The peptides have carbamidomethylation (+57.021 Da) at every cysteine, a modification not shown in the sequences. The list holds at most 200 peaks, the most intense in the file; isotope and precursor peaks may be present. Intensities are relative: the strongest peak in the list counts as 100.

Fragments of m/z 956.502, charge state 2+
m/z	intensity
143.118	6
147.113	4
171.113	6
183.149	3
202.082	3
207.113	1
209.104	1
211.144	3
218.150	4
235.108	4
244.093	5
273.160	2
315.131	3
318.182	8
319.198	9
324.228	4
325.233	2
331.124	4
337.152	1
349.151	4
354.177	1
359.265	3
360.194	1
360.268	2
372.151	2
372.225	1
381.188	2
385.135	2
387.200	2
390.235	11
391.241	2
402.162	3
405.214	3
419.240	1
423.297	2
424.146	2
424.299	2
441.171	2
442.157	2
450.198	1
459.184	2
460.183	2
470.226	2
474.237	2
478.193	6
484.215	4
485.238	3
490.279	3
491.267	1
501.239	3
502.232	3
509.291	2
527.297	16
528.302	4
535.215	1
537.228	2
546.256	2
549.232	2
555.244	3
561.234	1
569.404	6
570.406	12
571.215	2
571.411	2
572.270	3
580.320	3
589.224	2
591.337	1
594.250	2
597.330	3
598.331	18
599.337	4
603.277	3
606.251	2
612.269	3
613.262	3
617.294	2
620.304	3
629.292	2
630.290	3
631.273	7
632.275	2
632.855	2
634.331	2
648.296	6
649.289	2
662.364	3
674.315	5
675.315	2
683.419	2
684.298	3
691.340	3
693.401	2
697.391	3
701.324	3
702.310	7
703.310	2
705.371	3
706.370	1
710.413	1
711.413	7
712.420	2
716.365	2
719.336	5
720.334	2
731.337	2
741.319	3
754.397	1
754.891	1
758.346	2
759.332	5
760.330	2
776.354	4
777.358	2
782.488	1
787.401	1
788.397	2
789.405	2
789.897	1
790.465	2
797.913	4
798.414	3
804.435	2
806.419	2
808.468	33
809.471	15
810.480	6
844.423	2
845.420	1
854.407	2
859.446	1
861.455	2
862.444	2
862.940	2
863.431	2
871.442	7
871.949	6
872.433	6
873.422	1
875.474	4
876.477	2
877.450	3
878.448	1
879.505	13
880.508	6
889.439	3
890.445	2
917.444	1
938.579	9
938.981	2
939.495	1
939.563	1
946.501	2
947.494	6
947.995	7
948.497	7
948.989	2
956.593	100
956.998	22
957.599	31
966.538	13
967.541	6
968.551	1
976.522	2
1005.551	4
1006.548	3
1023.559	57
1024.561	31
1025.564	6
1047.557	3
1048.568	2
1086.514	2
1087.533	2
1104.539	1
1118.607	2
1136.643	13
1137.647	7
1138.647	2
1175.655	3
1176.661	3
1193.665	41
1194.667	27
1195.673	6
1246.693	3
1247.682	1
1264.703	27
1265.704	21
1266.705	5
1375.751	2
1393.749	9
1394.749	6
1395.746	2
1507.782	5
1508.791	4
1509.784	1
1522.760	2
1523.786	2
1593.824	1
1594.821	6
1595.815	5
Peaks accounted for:
ion	m/z
y1	147.113
y2	218.150
y3	319.198
y4	390.235
y5	527.297
y6	598.331
y7	711.413
y8	808.468
y9	879.505
y10	966.538
y11	1023.559
y12	1136.643
y13	1193.665
y13²⁺	597.330
y14	1264.703
y14²⁺	632.855
y15	1393.749
y16	1507.782
y16²⁺	754.397
y17	1594.821
y17²⁺	797.913
y18²⁺	871.442
b2	171.113
b3	318.182
b4	405.214
b6	648.296
b7	719.336
b8	776.354
b9	889.439
b12	1104.539
b16	1522.760
y4-H2O	372.225
y6-H2O	580.320
y7-H2O	693.401
y8-H2O	790.465
y11-H2O	1005.551
y13-H2O	1175.655
y14-H2O	1246.693
y17-NH3²⁺	789.405
y18-NH3²⁺	862.940
b4-H2O	387.200
b5-NH3	502.232
b6-H2O	630.290
b6-NH3	631.273
b7-H2O	701.324
b7-NH3	702.310
b8-H2O	758.346
b8-NH3	759.332
b12-H2O	1086.514
b17-H2O²⁺	788.397
a2	143.118
a6	620.304
a7	691.340
a9	861.455
p-H2O²⁺	947.494
p-NH3²⁺	947.995
internal PI-CO	183.149
internal SN	202.082
internal FS-CO	207.113
internal AH	209.104
internal PI	211.144
internal FS	235.108
internal NE	244.093
internal NEA	315.131
internal SNE	331.124
internal FSN	349.151
internal NEAG	372.151
internal AHAT	381.188
internal SNEA	402.162
internal PIAH	419.240
internal FSNE	478.193
internal PIAHA	490.279
y4+i	391.241
y5+i	528.302
y6+i	599.337
b6-NH3+i	632.275
b6+i	649.289
b7-NH3+i	703.310
y7+i	712.420
b7+i	720.334
y16²⁺+i	754.891
b8-NH3+i	760.330
b8+i	777.358
y17-NH3²⁺+i	789.897
y17²⁺+i	798.414
y8+i	809.471
y8+2i	810.480
a9+i	862.444
y18-NH3²⁺+i	863.431
y18²⁺+i	871.949
y9+i	880.508
b9+i	890.445
p-NH3²⁺+i	948.497
p-NH3²⁺+2i	948.989
y10+i	967.541
y10+2i	968.551
y11-H2O+i	1006.548
y11+i	1024.561
y11+2i	1025.564
b12-H2O+i	1087.533
y12+i	1137.647
y12+2i	1138.647
y13-H2O+i	1176.661
y13+i	1194.667
y13+2i	1195.673
y14-H2O+i	1247.682
y14+i	1265.704
y14+2i	1266.705
y15+i	1394.749
y15+2i	1395.746
y16+i	1508.791
y16+2i	1509.784
b16+i	1523.786
y17+i	1595.815
Ranking: {"GIFSNEAGLGSAPIAHATAK": 0.99}
PTMs: none
Matched intensity: 66%
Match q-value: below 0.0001
Protein match: Amino acid carrier protein (GPY51_05680, A0A6L9JNS4)
Protein positions: 273-292
Species: Photorhabdus laumondii
Measured neutral mass: 1910.989 Da
Order taken from the database: G1-I2

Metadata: Source species: Photorhabdus laumondii. Proteolysis was carried out with trypsin. Spectra were acquired on Q Exactive.